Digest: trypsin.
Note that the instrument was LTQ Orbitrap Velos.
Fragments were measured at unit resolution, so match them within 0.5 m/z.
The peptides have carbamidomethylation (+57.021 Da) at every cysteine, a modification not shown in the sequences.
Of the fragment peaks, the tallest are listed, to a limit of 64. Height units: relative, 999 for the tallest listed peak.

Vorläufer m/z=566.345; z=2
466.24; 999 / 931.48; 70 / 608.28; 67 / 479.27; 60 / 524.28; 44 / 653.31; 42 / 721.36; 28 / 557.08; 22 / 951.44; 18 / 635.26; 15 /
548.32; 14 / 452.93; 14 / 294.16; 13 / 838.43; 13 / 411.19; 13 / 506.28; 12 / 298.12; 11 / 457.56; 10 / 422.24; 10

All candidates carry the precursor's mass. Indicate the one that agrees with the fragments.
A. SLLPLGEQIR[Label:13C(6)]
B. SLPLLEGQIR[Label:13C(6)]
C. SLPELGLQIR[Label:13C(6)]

Candidate B, SLPLLEGQIR[Label:13C(6)]. Count the b and y ions that match: 10 for A, 13 for B and 7 for C.

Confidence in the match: very strong
Assignments:
m/z 294.16: y2
m/z 298.12: b3
m/z 411.19: b4
m/z 422.24: y3
m/z 466.24: y8^2+
m/z 479.27: y4
m/z 506.28: b5-H2O
m/z 524.28: b5
m/z 608.28: y5
m/z 653.31: b6
m/z 721.36: y6
m/z 838.43: b8
m/z 931.48: y8